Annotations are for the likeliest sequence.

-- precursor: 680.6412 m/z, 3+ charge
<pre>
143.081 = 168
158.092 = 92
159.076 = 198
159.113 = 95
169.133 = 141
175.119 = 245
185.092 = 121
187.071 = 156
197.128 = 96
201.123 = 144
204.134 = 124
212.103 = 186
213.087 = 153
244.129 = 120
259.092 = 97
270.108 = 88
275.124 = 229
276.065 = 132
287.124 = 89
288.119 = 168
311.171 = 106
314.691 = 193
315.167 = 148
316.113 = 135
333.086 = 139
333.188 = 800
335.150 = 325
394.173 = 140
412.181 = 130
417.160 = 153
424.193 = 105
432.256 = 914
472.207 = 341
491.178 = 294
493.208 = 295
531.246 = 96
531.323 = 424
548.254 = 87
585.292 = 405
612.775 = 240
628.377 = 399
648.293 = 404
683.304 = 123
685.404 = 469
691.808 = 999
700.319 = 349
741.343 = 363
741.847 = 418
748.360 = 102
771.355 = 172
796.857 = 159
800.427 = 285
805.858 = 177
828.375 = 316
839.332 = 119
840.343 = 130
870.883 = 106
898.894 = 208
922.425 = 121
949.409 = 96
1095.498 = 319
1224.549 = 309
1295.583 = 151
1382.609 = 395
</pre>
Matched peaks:
| m/z | ion |
|---|---|
| 175.119 | y1 |
| 335.150 | y2 |
| 472.207 | y3 |
| 585.292 | y4 |
| 700.319 | y5 |
| 771.355 | y6 |
| 828.375 | y7 |
| 1095.498 | y10 |
| 548.254 | y10^2 |
| 1224.549 | y11 |
| 612.775 | y11^2 |
| 1295.583 | y12 |
| 648.293 | y12^2 |
| 1382.609 | y13 |
| 691.808 | y13^2 |
| 741.343 | y14^2 |
| 805.858 | y15^2 |
| 898.894 | y17^2 |
| 143.081 | b2 |
| 244.129 | b3 |
| 158.092 | y1-NH3 |
| 796.857 | y15-H2O^2 |
| 412.181 | b5-H2O |
| 159.076 | int TG |
| 187.071 | int GE |
| 259.092 | int EE |
| 270.108 | int TGE-H2O |
| 288.119 | int TGE |
| 316.113 | int GEE |
| 417.160 | int TGEE |
| 741.847 | y14^2 M+1 |
Suggested sequence: AATGEEVSAED(-h2o)LGGADLHC(cam)R [85%]
Modifications: dehydration on D11 and carbamidomethylation on C19
Error: +0.2 ppm
Cleavages seen: 15 of 19
From protein: Methylcrotonoyl-CoA carboxylase beta chain, mitochondrial (MCCC2, Q9HCC0)
Precursor neutral mass: 2038.902 Da
Order not shown by the fragments: G4-E5, D11-G13

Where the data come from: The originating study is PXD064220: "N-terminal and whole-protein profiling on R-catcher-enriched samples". This sample is of Homo sapiens origin. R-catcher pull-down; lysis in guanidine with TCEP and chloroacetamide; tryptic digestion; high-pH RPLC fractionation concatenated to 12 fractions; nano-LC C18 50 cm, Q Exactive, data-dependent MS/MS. Digestion enzyme: trypsin. The fragmentation method was HCD, and the measurements were made on Q Exactive.